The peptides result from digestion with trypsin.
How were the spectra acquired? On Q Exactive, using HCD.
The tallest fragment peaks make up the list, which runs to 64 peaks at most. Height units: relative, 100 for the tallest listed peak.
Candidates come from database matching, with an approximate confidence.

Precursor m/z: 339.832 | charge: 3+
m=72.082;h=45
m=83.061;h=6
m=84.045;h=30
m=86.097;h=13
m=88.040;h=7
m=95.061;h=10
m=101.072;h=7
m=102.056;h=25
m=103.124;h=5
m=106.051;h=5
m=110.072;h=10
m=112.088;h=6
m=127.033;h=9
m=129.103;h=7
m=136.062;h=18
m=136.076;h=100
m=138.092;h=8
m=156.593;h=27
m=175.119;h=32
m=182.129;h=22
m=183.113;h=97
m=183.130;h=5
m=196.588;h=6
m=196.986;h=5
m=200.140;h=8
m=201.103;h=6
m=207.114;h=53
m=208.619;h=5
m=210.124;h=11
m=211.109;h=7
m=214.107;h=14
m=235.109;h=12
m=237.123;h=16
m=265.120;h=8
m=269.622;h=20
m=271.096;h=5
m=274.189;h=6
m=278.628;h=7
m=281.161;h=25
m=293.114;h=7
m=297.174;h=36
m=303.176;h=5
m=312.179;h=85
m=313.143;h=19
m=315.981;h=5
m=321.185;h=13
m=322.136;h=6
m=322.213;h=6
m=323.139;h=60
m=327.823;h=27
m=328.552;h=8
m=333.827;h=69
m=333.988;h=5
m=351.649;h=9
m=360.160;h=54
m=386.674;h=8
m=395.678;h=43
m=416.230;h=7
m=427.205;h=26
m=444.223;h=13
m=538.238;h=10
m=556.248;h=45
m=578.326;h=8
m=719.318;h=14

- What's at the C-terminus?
  That is arginine (R).

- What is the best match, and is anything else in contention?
  QVAYEDHR
Confidence: near certain
Alternative assignments: none

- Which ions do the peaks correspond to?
  y1 = 175.119, y2 = 312.179, y2++ = 156.593, y3 = 427.205, y3++ = 214.107, y4 = 556.248, y4++ = 278.628, y5 = 719.318, y5++ = 360.160, y6++ = 395.678, y4-H2O = 538.238, y4-H2O++ = 269.622, y5-NH3++ = 351.649, y6-H2O++ = 386.674, b2-H2O = 210.124, b2-NH3 = 211.109, b3-H2O = 281.161, b4-H2O = 444.223, a1 = 101.072, a2 = 200.140, precursor-H2O+++ = 333.827, internal AY-CO = 207.114, internal AY = 235.109, internal YE-CO = 265.120, internal YE = 293.114, V immonium = 72.082, E-H2O immonium = 84.045, D immonium = 88.040, E immonium = 102.056, H immonium = 110.072, R-NH3 immonium = 112.088, Y immonium = 136.076

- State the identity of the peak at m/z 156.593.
  m/z 156.593, ion y2++, the last 2 residues (HR), charge 2+.

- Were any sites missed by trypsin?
  No missed cleavages.

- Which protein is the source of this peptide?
  Glutathione S-transferase P (gst-1, P10299), residues 25 to 32.

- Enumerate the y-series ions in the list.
  y1, y2, y3, y4, y5 and y6.